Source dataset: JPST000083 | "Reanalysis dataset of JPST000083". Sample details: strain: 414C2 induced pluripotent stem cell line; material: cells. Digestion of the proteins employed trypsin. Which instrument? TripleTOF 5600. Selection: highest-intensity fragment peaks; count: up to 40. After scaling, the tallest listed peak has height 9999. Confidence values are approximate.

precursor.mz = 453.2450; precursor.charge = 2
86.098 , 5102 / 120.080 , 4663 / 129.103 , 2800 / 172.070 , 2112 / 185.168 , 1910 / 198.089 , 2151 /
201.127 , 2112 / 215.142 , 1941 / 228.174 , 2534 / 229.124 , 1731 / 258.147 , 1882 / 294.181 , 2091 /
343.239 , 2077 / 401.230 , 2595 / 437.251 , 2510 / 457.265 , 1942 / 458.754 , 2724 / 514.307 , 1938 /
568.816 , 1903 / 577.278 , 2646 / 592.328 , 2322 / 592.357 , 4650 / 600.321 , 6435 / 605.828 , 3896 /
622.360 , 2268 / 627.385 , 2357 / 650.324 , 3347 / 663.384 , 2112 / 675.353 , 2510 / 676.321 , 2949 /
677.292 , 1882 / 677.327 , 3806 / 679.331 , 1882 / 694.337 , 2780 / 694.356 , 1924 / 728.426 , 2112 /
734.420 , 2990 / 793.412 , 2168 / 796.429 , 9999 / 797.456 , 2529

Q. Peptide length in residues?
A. 9 amino acid residues.

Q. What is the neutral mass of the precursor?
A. Computed: 904.475 Da. Method: (m/z − 1.00728) × 2.

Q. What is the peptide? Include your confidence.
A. GNAAANIFK, 0.99

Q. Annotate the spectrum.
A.
ion	m/z
imm L/I	86.10
imm F	120.08
y7	734.42
y1-H2O	129.10
b2	172.07
y6	663.38
y2	294.18

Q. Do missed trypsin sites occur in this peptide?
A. The peptide contains none.

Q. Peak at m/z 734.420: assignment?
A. Identity of m/z 734.420: y7 - the last 7 residues (AAANIFK), charge 1+.

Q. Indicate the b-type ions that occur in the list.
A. b2.

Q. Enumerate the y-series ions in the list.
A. y2, y6 and y7.